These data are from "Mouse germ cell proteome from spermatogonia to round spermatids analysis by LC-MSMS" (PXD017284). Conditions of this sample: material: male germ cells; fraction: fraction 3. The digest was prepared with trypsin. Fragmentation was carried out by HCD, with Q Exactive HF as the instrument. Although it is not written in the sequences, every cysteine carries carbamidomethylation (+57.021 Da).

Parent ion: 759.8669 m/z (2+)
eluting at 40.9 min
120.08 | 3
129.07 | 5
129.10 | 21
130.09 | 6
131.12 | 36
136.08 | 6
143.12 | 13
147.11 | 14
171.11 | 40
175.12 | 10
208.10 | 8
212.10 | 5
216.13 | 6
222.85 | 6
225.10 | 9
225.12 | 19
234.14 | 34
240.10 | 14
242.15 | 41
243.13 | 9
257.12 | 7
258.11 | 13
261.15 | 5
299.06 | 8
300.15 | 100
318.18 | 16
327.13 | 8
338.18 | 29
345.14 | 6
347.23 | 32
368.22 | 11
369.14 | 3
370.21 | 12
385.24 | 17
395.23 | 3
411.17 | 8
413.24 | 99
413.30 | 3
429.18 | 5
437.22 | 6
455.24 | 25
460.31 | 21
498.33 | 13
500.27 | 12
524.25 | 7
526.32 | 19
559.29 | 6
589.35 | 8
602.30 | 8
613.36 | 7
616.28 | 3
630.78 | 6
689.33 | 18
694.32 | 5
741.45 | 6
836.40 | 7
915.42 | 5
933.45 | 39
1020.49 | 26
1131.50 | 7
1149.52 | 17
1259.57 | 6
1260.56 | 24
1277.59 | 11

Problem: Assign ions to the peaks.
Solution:
147.11: y1+ +K
261.15: y2+ +N
318.18: y3+ +G
455.24: y4+ +H
602.30: y5+ +F
689.33: y6+ +S
836.40: y7+ +F
933.45: y8+ +P
1020.49: y9+ +S
1149.52: y10+ +E
1277.59: y11+ +Q
242.15: b2+ +LQ
370.21: b3+ +Q
129.10: y1-H2O+
130.09: y1-NH3+
437.22: y4-H2O+
1259.57: y11-H2O+
1260.56: y11-NH3+
630.78: y11-NH3++
694.32: y12-H2O++
225.12: b2-NH3+
327.13: internal-QES-H2O
345.14: internal-QES
616.28: internal-PFSFH
120.08: imm. F

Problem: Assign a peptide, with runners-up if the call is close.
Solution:
1) LQQESPFSFHGNK [0.99]

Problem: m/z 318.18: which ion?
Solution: m/z 318.18 is labelled y3+, which refers to the last 3 residues (GNK), charge 1+.

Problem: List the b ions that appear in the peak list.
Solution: b2 and b3.